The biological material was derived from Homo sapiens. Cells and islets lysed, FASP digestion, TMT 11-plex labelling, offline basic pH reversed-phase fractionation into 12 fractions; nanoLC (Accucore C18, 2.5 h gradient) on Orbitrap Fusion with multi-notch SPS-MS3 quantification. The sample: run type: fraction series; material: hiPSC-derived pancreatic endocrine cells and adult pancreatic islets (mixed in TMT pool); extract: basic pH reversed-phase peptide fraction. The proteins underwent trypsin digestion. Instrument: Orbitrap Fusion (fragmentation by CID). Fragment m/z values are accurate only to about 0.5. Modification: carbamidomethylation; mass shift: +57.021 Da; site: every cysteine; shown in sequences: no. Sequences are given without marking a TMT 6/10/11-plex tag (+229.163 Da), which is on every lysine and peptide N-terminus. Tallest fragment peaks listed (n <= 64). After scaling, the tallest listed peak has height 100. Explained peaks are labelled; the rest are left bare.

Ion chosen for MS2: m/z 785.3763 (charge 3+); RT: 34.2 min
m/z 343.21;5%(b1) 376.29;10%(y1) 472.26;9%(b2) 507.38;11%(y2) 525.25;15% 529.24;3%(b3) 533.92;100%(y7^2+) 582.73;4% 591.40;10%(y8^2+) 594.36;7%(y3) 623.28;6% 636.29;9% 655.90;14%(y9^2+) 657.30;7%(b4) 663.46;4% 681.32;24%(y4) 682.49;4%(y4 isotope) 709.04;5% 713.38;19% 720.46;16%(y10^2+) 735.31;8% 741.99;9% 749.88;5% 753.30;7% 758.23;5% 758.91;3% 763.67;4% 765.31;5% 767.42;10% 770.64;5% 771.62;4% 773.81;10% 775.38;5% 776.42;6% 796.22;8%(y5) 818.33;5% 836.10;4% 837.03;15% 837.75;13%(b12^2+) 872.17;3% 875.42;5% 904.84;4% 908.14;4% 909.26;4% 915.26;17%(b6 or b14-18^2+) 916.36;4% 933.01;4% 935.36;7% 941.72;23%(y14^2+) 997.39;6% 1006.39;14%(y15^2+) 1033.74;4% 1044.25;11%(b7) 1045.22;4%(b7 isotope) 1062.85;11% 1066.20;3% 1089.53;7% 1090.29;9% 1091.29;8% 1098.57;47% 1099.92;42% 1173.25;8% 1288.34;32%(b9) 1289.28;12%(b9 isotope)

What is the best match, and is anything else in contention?
- LEGQEEEEDNRDSSMK (prob. 0.99)

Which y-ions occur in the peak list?
y1, y2, y3, y4, y5, y7, y8, y9, y10, y14 and y15.

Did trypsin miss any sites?
It contains 1, located after R11.

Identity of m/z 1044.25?
Ion b7 is the peak at m/z 1044.25: the first 7 residues (LEGQEEE), charge 1+.